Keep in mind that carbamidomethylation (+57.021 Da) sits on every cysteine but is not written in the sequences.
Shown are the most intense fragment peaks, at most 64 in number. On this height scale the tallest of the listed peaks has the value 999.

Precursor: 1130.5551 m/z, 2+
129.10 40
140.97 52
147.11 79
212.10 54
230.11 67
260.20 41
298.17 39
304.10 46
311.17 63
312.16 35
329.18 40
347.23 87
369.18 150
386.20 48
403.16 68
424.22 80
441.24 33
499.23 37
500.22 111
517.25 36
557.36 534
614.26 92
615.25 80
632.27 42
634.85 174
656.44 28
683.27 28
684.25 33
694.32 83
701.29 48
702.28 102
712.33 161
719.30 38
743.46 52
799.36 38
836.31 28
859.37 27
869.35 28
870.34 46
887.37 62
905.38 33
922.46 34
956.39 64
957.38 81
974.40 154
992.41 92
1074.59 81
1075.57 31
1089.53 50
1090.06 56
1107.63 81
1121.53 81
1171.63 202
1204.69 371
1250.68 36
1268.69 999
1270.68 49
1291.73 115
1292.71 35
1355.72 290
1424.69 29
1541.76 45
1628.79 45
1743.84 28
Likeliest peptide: QTVGMDSWSPPPSM(ox)SVPLSLK [high, 99%]
Molecular formula: C99H158N24O32S2; Calculated monoisotopic mass: 2259.0915 Da; Matched intensity: 78%; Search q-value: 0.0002; Precursor neutral mass: 2259.096 Da; Residues whose order the peaks leave open: Q1-T2, P12-M14, P17-L18
Ions assigned: 129.10 = y1-H2O | 147.11 = y1 | 212.10 = b2-H2O | 230.11 = b2 | 260.20 = y2 | 298.17 = internal-PLS | 304.10 = internal-GMD | 311.17 = b3-H2O | 312.16 = b3-NH3 | 329.18 = b3 | 347.23 = y3 | 369.18 = b4-NH3 | 386.20 = b4 | 403.16 = internal-VGMD | 499.23 = b5-H2O | 500.22 = b5-NH3 | 517.25 = b5 | 557.36 = y5 | 614.26 = b6-H2O | 615.25 = b6-NH3 | 632.27 = b6 | 634.85 = y12 2+ | 656.44 = y6 | 701.29 = b7-H2O | 702.28 = b7-NH3 | 719.30 = b7 | 743.46 = y7 | 887.37 = b8-H2O | 905.38 = b8 | 974.40 = b9-H2O | 992.41 = b9 | 1074.59 = y10 | 1171.63 = y11 | 1204.69 = y12-CH4SO | 1250.68 = y12-H2O | 1268.69 = y12 | 1291.73 = y13-CH4SO | 1355.72 = y13 | 1743.84 = y16

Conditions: Species: Marchantia polymorpha. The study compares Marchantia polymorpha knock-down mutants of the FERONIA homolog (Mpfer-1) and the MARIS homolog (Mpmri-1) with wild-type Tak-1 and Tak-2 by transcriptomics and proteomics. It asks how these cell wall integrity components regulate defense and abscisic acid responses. Conditions of this sample: run type: fraction series; material: thallus with rhizoids; pooled conditions: Tak-1, Tak-2, Mpfer-1, Mpmri-1; extract: strong cation exchange fractionation; fraction: SCX fraction 5. Protein cleavage by trypsin. Note that the data were acquired on Q Exactive Plus with HCD fragmentation.